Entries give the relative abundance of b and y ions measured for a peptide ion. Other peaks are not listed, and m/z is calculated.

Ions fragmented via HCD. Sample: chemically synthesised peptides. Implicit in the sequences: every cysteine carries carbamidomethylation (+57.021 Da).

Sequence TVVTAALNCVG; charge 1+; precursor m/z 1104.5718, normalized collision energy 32
201.123	79	b2
300.192	42	b3
335.138	23	y3
401.239	30	b4
449.181	11	y4
472.277	50	b5
543.314	100	b6
562.265	5	y5
633.302	3	y6
656.398	24	b7
704.340	2	y7
770.441	8	b8
930.471	23	b9

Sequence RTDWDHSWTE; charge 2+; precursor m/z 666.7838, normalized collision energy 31
148.060	30	y1
249.108	37	y2
373.183	27	b3
406.178	41	b6^2
435.187	9	y3
449.694	100	b7^2
542.733	40	b8^2
559.262	6	b4
593.257	38	b9^2
659.278	6	y5
674.289	52	b5
811.348	40	b6
898.380	48	b7
1084.459	6	b8

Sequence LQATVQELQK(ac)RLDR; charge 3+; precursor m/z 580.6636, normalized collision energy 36
175.119	15	y1
242.150	17	b2
290.146	2	y2
313.187	2	b3
403.230	2	y3
485.793	7	y7^2
550.315	6	y8^2
614.344	17	y9^2
663.878	14	y10^2
714.402	29	y11^2
749.920	100	y12^2
813.950	13	y13^2

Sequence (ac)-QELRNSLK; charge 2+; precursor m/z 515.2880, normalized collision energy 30
147.113	100	y1
260.197	23	y2
300.119	14	b2
342.177	8	b5^2
347.229	15	y3
365.732	15	y6^2
385.693	12	b6^2
430.253	24	y7^2
461.272	8	y4
569.304	8	b4
617.373	8	y5
683.347	21	b5
730.457	17	y6
770.379	69	b6
859.500	60	y7
883.463	74	b7

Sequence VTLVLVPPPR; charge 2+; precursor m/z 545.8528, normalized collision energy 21
201.123	3	b2
314.207	6	b3
369.224	2	y3
413.276	15	b4
445.795	4	y8^2
466.277	100	y4
526.360	27	b5
565.346	29	y5
625.428	30	b6
678.430	32	y6
722.481	1	b7
777.498	10	y7
890.582	6	y8

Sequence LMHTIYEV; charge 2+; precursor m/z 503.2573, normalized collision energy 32
118.086	100	y1
247.129	5	y2
382.191	44	b3
410.192	4	y3
483.238	65	b4
596.323	53	b5
759.386	41	b6
888.428	20	b7